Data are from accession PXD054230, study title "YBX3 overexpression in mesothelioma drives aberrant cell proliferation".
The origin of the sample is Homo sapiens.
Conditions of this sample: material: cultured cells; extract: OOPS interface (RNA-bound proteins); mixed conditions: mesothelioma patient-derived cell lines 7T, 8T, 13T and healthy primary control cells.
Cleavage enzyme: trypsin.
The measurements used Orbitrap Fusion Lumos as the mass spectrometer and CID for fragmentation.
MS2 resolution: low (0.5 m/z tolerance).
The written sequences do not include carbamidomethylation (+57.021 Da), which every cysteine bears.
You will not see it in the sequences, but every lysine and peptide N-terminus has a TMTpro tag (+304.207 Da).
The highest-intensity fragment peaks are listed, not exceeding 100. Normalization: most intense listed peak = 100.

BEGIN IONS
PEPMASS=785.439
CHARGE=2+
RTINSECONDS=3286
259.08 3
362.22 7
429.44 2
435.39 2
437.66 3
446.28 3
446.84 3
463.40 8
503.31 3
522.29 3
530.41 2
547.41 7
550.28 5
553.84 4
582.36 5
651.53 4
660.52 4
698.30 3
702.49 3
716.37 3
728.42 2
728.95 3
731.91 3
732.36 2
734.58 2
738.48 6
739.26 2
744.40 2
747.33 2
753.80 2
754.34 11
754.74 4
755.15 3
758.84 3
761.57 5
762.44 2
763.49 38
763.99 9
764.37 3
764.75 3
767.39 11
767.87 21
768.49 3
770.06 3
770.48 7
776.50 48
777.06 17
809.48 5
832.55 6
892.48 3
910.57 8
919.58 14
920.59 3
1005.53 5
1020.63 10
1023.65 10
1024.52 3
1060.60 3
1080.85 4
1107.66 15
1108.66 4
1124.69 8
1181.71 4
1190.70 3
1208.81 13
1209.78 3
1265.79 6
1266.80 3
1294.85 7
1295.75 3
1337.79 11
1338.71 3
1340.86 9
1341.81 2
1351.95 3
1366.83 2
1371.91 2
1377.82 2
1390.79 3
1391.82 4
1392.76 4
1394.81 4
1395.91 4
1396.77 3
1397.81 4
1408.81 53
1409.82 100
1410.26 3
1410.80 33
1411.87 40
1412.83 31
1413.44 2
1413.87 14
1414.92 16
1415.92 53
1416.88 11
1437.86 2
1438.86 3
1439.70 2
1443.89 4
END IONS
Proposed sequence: GTSTSATLTGLTR
Match confidence: 99%
Calculated monoisotopic mass: 1568.8694 Da
Share of listed intensity explained: 27%
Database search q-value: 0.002
Protein: Fibronectin (FN1, P02751)
Position in protein: 2243-2255
Specificity: one end was not made by the enzyme
Stretches of unproven order: T12-R13
Annotated peaks:
- b1, 362.22
- a2, 435.39
- b2, 463.40
- a3, 522.29
- y5-NH3, 530.41
- y5, 547.41
- b4, 651.53
- y6, 660.52
- b5, 738.48
- y7-NH3, 744.40
- y7, 761.57
- y7 M+1, 762.44
- precursor-H2O++, 776.50
- b6, 809.48
- y8, 832.55
- b7-H2O, 892.48
- b7, 910.57
- y9, 919.58
- y9 M+1, 920.59
- b8-H2O, 1005.53
- y10, 1020.63
- b8, 1023.65
- b8 M+1, 1024.52
- y11, 1107.66
- y11 M+1, 1108.66
- b9, 1124.69
- b10, 1181.71
- y12-H2O, 1190.70
- y12, 1208.81
- y12 M+1, 1209.78
- b11, 1294.85
- b11 M+1, 1295.75
- b12-H2O, 1377.82